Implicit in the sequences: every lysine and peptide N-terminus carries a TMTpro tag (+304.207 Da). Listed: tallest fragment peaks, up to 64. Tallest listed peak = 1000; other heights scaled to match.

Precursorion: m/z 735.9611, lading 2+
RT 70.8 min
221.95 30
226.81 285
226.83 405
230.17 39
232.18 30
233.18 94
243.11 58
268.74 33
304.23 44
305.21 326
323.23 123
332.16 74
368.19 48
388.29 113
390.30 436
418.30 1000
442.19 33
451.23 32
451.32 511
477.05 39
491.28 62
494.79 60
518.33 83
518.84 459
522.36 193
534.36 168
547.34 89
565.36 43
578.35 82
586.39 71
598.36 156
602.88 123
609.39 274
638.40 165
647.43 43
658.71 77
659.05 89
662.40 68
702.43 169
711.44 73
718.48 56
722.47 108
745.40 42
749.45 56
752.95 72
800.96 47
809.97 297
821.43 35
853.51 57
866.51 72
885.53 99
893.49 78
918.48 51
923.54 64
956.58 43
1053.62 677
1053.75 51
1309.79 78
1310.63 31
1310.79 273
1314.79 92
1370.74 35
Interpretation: IPAYLSAK, probability 99%
Modifications: only the fixed ones
Elemental formula: C57[13C]14H117N11[15N]4O17
Theoretical neutral mass: 1469.9103 Da
Mass error: -1.8 ppm
Backbone bonds with an ion: 7 of 7
Neutral mass: 1469.908 Da
Interpreted peaks:
y1 +K 451.32
y2 +A 522.36
y3 +S 609.39
y4 +L 722.47
y5 +Y 885.53
y6 +A 956.58
y7 +P 1053.62
b1 +I 418.30
b3 +PA 586.39
b4 +Y 749.45
a1 390.30
int. PAY 332.16
cleaved tag 305.21

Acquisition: Proteolysis was carried out with trypsin. Instrument | Orbitrap Fusion Lumos.